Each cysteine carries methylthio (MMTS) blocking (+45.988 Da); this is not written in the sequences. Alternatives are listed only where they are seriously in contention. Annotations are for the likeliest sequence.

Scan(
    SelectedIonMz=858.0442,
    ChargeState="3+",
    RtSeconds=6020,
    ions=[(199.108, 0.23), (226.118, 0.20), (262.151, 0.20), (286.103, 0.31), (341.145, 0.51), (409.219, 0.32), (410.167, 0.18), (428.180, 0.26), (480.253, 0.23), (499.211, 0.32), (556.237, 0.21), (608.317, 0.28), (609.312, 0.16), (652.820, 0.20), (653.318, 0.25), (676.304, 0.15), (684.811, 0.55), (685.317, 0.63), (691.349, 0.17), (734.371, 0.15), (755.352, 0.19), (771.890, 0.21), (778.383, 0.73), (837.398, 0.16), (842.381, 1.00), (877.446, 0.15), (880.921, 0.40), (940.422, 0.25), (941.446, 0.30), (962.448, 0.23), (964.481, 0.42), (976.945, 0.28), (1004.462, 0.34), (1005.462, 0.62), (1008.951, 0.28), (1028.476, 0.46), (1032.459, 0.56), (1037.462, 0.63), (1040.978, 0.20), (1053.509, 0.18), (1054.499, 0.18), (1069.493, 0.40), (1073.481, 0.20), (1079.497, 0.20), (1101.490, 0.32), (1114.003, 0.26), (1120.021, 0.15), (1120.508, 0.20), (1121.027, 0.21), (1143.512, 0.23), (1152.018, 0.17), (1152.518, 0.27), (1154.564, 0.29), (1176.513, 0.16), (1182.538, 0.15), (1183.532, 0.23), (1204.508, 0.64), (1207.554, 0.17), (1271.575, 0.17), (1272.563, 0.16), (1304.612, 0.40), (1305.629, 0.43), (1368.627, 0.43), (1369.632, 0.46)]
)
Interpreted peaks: 262.15: y2 +SR, 409.22: y3 +F, 480.25: y4 +A, 608.32: y5 +Q, 755.35: y6 +M[Oxidation], 842.38: y7 +S, 941.45: y8 +V, 1028.48: y9 +S, 1143.51: y10 +D, 1271.58: y12 +GA, 1368.63: y13 +P, 684.81: y13 2+, 1008.95: y19 2+, 1037.46: y20 2+ +G, 1101.49: y22 2+ +GA, 1152.02: y23 2+ +T, 428.18: b5, 499.21: b6 +A, 556.24: b7 +G, 1204.51: b13, 691.35: y6-CH4SO, 778.38: y7-CH4SO, 964.48: y9-CH4SO, 652.82: y13-CH4SO 2+, 676.30: y13-NH3 2+, 976.95: y19-CH4SO 2+, 1005.46: y20-CH4SO 2+, 1069.49: y22-CH4SO 2+, 1120.02: y23-CH4SO 2+, 410.17: b5-H2O, 1176.51: a13, 226.12: int. AGP, 341.15: int. PGAD, 653.32: y13-CH4SO 2+ isotope, 685.32: y13 2+ isotope, 1152.52: y23 2+ isotope, 1369.63: y13 isotope
Best match: GDPTGAGPEASLEPGADSVSM[Oxidation]QAFSR with a sodium ion in place of a proton (+21.982 Da) (unlocalised) (probable, 90%)
From protein: RNA-binding protein 10 (RBM10, P98175)
Residues: 473-498
Species: Homo sapiens

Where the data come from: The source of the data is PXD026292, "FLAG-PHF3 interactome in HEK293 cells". Organism: Homo sapiens. Conditions of this sample: strain: HEK293T; material: cells (anti-FLAG immunoprecipitate); treatment: empty vector control; time: 48 h after transfection; extract: glycine eluate, trypsin digest. Enzymatic digestion was performed using trypsin. MS2 spectra: HCD, acquired on Q Exactive.